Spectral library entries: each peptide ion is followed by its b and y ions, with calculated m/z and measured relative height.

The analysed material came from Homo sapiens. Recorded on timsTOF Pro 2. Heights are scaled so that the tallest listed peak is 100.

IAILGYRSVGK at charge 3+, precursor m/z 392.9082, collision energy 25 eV
440.26 98 y8 2+
496.80 77 y9 2+
546.34 67 y5
631.38 62 b6
709.40 76 y6
766.42 45 y7
874.51 41 b8
879.50 100 y8
992.59 42 y9

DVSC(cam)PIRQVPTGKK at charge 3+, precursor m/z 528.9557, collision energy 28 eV
302.13 27 b3
332.23 21 y3
414.71 52 b7 2+
433.28 29 y4
478.73 28 b8 2+
528.27 31 b9 2+
530.33 92 y5
562.35 100 y10 2+
629.40 18 y6
642.37 40 y11 2+
685.88 100 y12 2+
735.42 29 y13 2+
913.56 13 y8
956.46 18 b8
1123.69 19 y10

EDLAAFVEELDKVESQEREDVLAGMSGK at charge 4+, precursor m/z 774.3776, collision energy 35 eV
245.08 89 b2
358.16 100 b3
429.20 81 b4
663.35 39 y7
746.37 55 b7
818.39 87 y15 2+
867.92 32 y16 2+
1006.49 66 y10
1046.02 45 y19 2+
1175.07 91 y21 2+
1224.60 73 y22 2+

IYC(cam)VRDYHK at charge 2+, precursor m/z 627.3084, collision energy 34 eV
284.17 77 y2
447.24 46 y3
807.38 64 b6
817.43 56 y6
970.45 61 b7
977.46 50 y7
1107.50 100 b8

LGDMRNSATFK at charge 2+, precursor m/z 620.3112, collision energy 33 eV
286.14 84 b3
294.18 49 y2
395.23 8 y3
573.28 49 b5
667.34 41 y6
823.44 43 y7
845.39 96 b8
946.44 100 b9
1093.51 19 b10
1126.53 27 y10

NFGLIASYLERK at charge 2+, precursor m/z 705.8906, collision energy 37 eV
262.12 58 b2
303.21 43 y2
319.14 100 b3
432.22 70 b4
432.26 33 y3
545.31 41 b5
545.34 39 y4
616.35 12 b6
703.38 32 b7
708.40 29 y5
795.44 56 y6
866.47 86 y7
979.52 25 b9
979.56 55 y8
1092.64 23 y9
1108.57 13 b10
1149.66 23 y10